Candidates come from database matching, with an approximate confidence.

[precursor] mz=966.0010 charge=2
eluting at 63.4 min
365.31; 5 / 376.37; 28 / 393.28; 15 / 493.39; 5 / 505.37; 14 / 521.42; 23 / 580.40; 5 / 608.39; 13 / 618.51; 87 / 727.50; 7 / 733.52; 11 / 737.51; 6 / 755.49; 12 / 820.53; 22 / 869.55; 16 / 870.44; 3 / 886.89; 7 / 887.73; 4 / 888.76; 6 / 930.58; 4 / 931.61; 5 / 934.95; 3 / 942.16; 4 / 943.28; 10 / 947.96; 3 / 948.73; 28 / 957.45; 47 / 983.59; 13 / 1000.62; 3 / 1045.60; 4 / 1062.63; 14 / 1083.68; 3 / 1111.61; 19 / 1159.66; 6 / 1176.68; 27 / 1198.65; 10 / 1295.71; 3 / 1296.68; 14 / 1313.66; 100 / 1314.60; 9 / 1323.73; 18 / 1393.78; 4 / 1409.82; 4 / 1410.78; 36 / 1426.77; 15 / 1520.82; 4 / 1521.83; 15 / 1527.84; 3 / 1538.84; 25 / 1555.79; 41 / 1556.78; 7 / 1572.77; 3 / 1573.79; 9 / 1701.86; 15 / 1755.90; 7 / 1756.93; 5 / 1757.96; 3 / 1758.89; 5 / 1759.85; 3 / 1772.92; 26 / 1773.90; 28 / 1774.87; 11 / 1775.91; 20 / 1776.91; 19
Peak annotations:
  376.37 y1 +K(+229.16)
  505.37 y2 +E
  618.51 y3 +L
  733.52 y4 +D
  820.53 y5 +S
  948.73 y6 +Q
  1062.63 y7 +N
  1176.68 y8 +N
  1323.73 y9 +F
  1410.78 y10 +S
  1538.84 y11 +Q
  393.28 b1 +(+229.16)-Y
  521.42 b2 +Q
  608.39 b3 +S
  755.49 b4 +F
  869.55 b5 +N
  983.59 b6 +N
  1111.61 b7 +Q
  1198.65 b8 +S
  1313.66 b9 +D
  1426.77 b10 +L
  1555.79 b11 +E
  930.58 y6-H2O
  931.61 y6-NH3
  1045.60 y7-NH3
  1159.66 y8-NH3
  1393.78 y10-NH3
  1520.82 y11-H2O
  1521.83 y11-NH3
  737.51 b4-H2O
  1295.71 b9-H2O
  1296.68 b9-NH3
  1409.82 b10-NH3
  365.31 a1
  493.39 a2
  580.40 a3
  727.50 a4
  1083.68 a7
  1527.84 a11
  957.45 parent-H2O 2+
  870.44 b5 isotope
  1314.60 b9 isotope
  1556.78 b11 isotope
Peptide matches:
1. (+229.16)-YQSFNNQSDLEK(+229.16) (99%)
PTMs: a TMT 6/10/11-plex tag on the N-terminus and a TMT 6/10/11-plex tag on K12; Monoisotopic mass: 1929.9838 Da; Mass error: +1.9 ppm; Explained intensity: 79%; Cleavages seen: 11 of 11; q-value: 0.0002; From protein: DNA primase small subunit (PRIM1, P49642); Location: 57-68; Taxon: Homo sapiens; Stretches of unproven order: none

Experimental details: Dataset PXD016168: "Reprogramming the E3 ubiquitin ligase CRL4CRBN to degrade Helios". The sample derives from Homo sapiens. Experimental condition: run type: fraction series; strain: Jurkat; material: cells; health: T-cell acute lymphoblastic leukemia cell line; time: 4 hours; tmt channels: vehicle (DMSO) x3, ALV1 1 µM, ALV2 1 µM; fraction: 23. The enzyme used for digestion was trypsin. The instrument in this experiment was Orbitrap Fusion Lumos; ions were fragmented by CID. Low-resolution MS/MS; allow 0.5 m/z on fragment masses.